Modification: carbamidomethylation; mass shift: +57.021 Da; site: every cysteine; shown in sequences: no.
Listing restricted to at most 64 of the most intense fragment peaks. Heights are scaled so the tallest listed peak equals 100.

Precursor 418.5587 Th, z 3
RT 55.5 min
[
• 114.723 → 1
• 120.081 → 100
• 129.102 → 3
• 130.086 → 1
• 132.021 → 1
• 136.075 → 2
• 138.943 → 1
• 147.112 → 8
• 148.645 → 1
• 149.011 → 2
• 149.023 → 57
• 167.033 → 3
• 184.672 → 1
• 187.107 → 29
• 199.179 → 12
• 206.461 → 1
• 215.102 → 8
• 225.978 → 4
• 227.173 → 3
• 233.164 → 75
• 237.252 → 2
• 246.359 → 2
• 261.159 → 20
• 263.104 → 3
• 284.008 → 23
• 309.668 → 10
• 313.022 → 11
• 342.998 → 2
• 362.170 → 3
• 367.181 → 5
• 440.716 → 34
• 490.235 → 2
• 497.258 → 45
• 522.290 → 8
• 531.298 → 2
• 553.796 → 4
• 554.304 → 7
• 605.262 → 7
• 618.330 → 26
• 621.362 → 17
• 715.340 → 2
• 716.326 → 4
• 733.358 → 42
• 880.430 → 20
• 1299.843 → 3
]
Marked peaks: 120.081 = imm F, 129.102 = y1-H2O, 130.086 = y1-NH3, 147.112 = y1, 199.179 = internal-LL-CO, 227.173 = internal-LL, 233.164 = a2, 261.159 = b2, 263.104 = internal-FD, 309.668 = y5(2+), 367.181 = y6(2+), 440.716 = y7(2+), 497.258 = y8(2+), 531.298 = y4, 553.796 = y9(2+), 618.330 = y5, 715.340 = y6-H2O, 716.326 = y6-NH3, 733.358 = y6, 880.430 = y7
Peptide: FLLFDSNNRK (confidence 99%)
Elemental formula: C57H88N16O16

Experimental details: Biological source: Homo sapiens. Peptides were generated by digestion with trypsin. Tandem mass spectra were obtained by HCD.